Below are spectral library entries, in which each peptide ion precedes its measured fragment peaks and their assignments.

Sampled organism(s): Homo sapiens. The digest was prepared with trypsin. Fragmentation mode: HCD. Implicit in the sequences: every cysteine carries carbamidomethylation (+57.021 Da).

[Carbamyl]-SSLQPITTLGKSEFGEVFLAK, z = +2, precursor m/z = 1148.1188
120.0801; 1864 <F immonium>
129.1016; 2404 <y1-H2O>
130.0856; 886 <y1-NH3>
147.1122; 1790 <y1>
173.1277; 1333
182.0552; 734
183.1484; 2299 <int(PI-CO)>
200.0657; 5498 <b2-H2O>
200.1387; 732 <y2-H2O>
201.1225; 1925 <y2-NH3>
211.1432; 1709 <int(PI)>
218.0761; 1965 <b2>
218.1489; 3821 <y2>
242.1488; 3447 <int(LQ)>
270.1436; 1851
285.1544; 2681
286.1384; 784 <int(GEV)>
294.1798; 978 <int(PIT-H2O)>
303.1649; 3328 <a3>
312.1902; 2245 <int(PIT)>
313.1492; 9092 <b3-H2O>
329.1803; 2152 <int(SLQ)>
331.1596; 10000 <b3>
331.2323; 2812 <y3>
339.2007; 1064 <int(LQP)>
348.1858; 1122
377.2166; 985
395.2272; 2386
413.2370; 1743 <int(PITT)>
416.2118; 1572
459.2174; 2576 <b4>
478.2999; 3638 <y4>
498.3253; 678
508.3103; 1525
526.3204; 864 <int(PITTL)>
556.2698; 1191 <b5>
577.3681; 1278 <y5>
615.3431; 881
630.8235; 687
711.4377; 1054
735.3270; 942
763.4335; 1427 <y7>
813.9356; 887 <y15²⁺>
834.3940; 1416
910.5004; 1840 <y8>
919.0042; 3057 <y17²⁺>
974.5242; 1392 <y18-NH3²⁺>
981.4648; 1285
1039.5410; 950 <y9>
1074.5778; 731 <y20-NH3²⁺>
1094.5457; 1197
1126.5712; 3020 <y10>
1254.6678; 1074 <y11>
1260.6414; 2069
1311.6881; 4314 <y12>
1359.7100; 2117
1424.7731; 1761 <y13>
1506.7853; 1114
1507.7837; 1179
1525.8190; 1777 <y14>
1619.8597; 894
1626.8667; 2438 <y15>
1690.8975; 796
1837.0010; 5718 <y17>
Confidence: 0.99

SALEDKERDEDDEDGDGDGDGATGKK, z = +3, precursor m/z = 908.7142
129.1016; 7770 <y1-H2O>
131.0808; 6359 <a2>
147.1118; 1904 <y1>
159.0758; 7058 <b2>
186.1229; 4245 <int(GK)>
215.1377; 2114 <int(LE-CO)>
227.1376; 1742
243.1327; 3317 <int(LE)>
272.1591; 6211 <b3>
275.2066; 2566 <y2>
287.1705; 1286 <int(TGK)>
332.2275; 5568 <y3>
358.1594; 1675 <int(LED)>
401.2001; 1870 <b4>
433.2738; 4592 <y4>
453.2170; 1537 <y10²⁺>
522.7468; 2076 <b9²⁺>
539.2423; 1415 <y12²⁺>
561.3325; 9488 <y6>
587.2710; 2030 <b10²⁺>
596.7545; 1347 <y13²⁺>
644.7839; 3911 <b11²⁺>
652.2713; 1195 <y14-H2O²⁺>
687.7870; 1240
702.2963; 5540 <b12²⁺>
733.3798; 8921 <y8>
745.2958; 1490
766.8164; 1500 <b13²⁺>
824.3287; 4600 <b14²⁺>
831.3212; 1183
848.4048; 1931 <y9>
856.0230; 1552 <y24³⁺>
856.3553; 3585 <y24³⁺ 13C>
880.0348; 1233
887.4180; 1189 <y10-H2O>
888.3586; 1697
897.0307; 1568
902.7094; 3337 <parent-H2O³⁺>
905.4282; 10000 <y10>
910.3528; 4444 <b16²⁺>
976.8872; 1397
996.3784; 2726 <b18²⁺>
1003.3878; 1692
1017.4061; 1430
1020.4523; 1986 <y11>
1040.9000; 1694 <y20²⁺>
1077.4744; 6998 <y12>
1082.3964; 1224 <b20²⁺>
1104.9532; 1768 <y21²⁺>
1132.4329; 2414
1162.4661; 2132 <y22²⁺>
1192.4985; 3181 <y13>
1217.9829; 1761 <y23-H2O²⁺>
1226.9902; 3629 <y23²⁺>
1283.5267; 1652 <y24²⁺>
1303.5275; 1283 <y14-H2O>
1304.4962; 1179
1321.5475; 1837 <y14>
1322.5321; 1248
1376.4948; 1555
1403.5759; 1322 <b12>
1436.5664; 1974 <y15>
1532.6233; 1651 <b13>
1647.6381; 1324 <b14>
Confidence: 0.99